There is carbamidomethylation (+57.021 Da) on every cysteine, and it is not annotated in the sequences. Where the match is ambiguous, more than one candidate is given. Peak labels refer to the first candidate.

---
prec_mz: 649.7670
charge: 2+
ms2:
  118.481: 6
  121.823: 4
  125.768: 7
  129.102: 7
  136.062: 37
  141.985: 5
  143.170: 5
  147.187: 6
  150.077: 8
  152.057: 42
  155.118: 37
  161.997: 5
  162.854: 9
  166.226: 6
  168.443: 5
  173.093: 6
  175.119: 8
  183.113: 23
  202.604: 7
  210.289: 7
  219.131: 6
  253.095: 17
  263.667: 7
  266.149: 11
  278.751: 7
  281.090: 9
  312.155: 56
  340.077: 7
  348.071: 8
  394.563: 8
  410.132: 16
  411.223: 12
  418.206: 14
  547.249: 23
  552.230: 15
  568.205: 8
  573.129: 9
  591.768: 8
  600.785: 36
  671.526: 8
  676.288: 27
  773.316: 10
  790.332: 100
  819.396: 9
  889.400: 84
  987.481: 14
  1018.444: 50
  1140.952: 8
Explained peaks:
mz,ion
175.12,y1
183.11,b2-H3PO4
253.10,a2
281.09,b2
312.16,b3-H3PO4
410.13,b3
411.22,b4-H3PO4
418.21,y3
547.25,y4
676.29,y5
790.33,y6
889.40,y7
1018.44,y8
Leading candidate: S[+79.9663]IEVNEEQDR, 0.99
Chemical formula: C48H80N15O25P
Mass error: +0.5 ppm
Cleavages seen: 7 of 9

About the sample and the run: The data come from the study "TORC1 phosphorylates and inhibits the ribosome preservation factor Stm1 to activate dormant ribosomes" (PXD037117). Species in the dataset: Saccharomyces cerevisiae and Homo sapiens. MS/MS acquired on Orbitrap Fusion Lumos.